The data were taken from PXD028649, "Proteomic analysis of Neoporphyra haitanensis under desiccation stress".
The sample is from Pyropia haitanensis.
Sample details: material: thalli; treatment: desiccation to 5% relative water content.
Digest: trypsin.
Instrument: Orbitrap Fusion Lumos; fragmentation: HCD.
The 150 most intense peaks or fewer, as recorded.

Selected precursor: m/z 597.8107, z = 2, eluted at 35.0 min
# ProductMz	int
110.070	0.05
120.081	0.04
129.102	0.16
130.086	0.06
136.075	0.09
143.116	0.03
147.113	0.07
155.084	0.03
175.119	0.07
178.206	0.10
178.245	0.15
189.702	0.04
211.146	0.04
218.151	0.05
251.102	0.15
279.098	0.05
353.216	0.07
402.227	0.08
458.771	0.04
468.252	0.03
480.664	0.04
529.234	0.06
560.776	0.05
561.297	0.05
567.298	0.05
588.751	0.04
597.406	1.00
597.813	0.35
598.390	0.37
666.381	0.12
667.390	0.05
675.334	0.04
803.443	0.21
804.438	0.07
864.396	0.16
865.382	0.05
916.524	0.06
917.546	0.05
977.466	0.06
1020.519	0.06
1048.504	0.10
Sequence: DYIHVVDLAK + a sodium ion in place of a proton (+21.982 Da) (site open) - 90%
Neutral mass: 1193.607 Da
Annotated peaks:
110.070	H immonium
129.102	y1-H2O
130.086	y1-NH3
136.075	Y immonium
147.113	y1
218.151	y2
251.102	a2
279.098	b2
402.227	y7 2+
458.771	y8 2+
468.252	y4
529.234	b4
597.813	prec 2+
666.381	y6
667.390	y6 M+1
803.443	y7
864.396	b7
916.524	y8
977.466	b8
1020.519	a9
1048.504	b9